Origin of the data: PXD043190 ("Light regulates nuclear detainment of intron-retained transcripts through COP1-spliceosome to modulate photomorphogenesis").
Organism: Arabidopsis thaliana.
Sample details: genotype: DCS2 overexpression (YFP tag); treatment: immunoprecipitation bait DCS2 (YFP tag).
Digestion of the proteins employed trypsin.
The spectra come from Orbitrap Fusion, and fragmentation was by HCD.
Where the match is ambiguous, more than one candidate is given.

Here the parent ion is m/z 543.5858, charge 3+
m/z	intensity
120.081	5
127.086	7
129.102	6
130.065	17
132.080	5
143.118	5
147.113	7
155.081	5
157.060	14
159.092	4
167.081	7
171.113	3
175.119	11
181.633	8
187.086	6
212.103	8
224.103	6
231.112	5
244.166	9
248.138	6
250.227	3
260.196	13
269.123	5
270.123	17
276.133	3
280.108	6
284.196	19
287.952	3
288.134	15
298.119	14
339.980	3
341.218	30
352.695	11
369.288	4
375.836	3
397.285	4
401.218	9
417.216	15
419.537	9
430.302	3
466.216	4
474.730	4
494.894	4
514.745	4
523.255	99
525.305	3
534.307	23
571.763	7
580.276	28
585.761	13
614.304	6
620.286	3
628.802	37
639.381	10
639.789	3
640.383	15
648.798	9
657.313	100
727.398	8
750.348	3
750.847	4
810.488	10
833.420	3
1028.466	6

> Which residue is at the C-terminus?
Residue: arginine (R).

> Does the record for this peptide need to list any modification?
No, there is none to report.

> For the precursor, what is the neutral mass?
Using (m/z − 1.00728) × 3, the mass is 1627.736 Da.

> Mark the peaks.
y11²⁺: 657.313
y8²⁺: 523.255
y10²⁺: 628.802
y9²⁺: 580.276
y6²⁺: 417.216
a2: 288.134
b2-H2O: 298.119
y5²⁺: 352.695
y1: 175.119
y10³⁺: 419.537
y3: 401.218
y11-NH3²⁺: 648.798
int PN: 212.103
int GP-CO: 127.086
y9-NH3²⁺: 571.763
int GPN: 269.123
Imm-F: 120.081
int GP: 155.081
y7-NH3²⁺: 466.216
y7²⁺: 474.730
y8-NH3²⁺: 514.745
y12²⁺ iso1: 750.847
Imm-W: 159.092
y12²⁺: 750.348
y6: 833.420
y10-NH3²⁺: 620.286

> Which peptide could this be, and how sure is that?
1. EWGPNPDEFRPER (firm, 99%)